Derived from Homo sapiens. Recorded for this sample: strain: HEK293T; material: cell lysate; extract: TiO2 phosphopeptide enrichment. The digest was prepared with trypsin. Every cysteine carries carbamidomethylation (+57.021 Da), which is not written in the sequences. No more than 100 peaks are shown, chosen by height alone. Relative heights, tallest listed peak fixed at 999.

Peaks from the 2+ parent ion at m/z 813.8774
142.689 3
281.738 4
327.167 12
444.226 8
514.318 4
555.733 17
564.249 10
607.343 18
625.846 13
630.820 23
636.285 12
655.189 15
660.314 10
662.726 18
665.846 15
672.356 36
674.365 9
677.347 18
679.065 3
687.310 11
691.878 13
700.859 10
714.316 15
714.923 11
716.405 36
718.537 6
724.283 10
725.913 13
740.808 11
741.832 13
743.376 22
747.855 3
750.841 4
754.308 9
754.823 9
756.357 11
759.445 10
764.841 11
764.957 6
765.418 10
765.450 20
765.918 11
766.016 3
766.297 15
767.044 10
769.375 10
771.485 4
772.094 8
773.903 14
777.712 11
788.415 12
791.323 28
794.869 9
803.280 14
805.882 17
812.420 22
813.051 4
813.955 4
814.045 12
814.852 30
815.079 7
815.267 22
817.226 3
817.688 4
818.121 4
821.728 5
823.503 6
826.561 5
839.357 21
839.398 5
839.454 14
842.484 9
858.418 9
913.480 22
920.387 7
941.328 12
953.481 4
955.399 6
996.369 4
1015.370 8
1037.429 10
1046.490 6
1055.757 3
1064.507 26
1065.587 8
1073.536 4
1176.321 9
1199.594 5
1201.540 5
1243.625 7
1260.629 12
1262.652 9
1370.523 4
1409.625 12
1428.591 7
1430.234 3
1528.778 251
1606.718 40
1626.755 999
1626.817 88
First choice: AKS[+79.9663]PVPKS[+79.9663]PVEEAK
ID confidence: good
Monoisotopic mass: 1625.7467 Da; Share of listed intensity explained: 49%; Order not fixed by the main ion series: A1-K2, P4-V5, P9-E12, A13-K14
Labelled peaks:
630.820 → y11++
660.314 → b6
672.356 → y6
714.316 → y12++
788.415 → b7
839.357 → y7
955.399 → b8
1046.490 → y9-H2O
1064.507 → y9
1065.587 → y10-H3PO4
1260.629 → y11
1409.625 → b12
1626.755 → precursor